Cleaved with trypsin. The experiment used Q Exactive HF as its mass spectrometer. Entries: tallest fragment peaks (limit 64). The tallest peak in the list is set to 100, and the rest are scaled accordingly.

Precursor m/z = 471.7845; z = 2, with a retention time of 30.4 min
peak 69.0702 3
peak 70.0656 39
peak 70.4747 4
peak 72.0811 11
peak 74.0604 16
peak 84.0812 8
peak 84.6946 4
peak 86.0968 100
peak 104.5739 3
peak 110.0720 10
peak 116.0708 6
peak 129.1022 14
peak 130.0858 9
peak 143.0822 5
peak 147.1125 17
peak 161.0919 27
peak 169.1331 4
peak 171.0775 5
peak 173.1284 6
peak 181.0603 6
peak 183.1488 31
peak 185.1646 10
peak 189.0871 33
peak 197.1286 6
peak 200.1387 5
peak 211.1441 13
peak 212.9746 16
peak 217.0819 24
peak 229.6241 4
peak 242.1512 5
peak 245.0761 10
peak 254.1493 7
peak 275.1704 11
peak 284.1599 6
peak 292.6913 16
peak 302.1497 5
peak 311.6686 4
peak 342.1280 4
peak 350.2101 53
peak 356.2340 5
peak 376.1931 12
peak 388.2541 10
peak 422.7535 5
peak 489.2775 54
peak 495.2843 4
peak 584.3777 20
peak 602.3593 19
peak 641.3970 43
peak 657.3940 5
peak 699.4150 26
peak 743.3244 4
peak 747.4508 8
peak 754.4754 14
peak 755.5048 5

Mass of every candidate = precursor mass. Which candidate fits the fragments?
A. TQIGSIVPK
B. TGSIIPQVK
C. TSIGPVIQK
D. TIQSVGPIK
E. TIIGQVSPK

Candidate C: TSIGPVIQK.

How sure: 99%
Peaks accounted for: 70.07 is immonium P; 72.08 is immonium V; 74.06 is a1; 84.08 is immonium K-NH3; 86.10 is immonium L/I; 129.10 is y1-H2O; 130.09 is y1-NH3; 147.11 is y1; 161.09 is a2; 169.13 is int PV-CO; 171.08 is b2-H2O; 189.09 is b2; 197.13 is int PV; 242.15 is int IQ; 254.15 is int GPV; 275.17 is y2; 284.16 is b3-H2O; 292.69 is y5++; 388.25 is y3; 584.38 is y5; 641.40 is y6; 754.48 is y7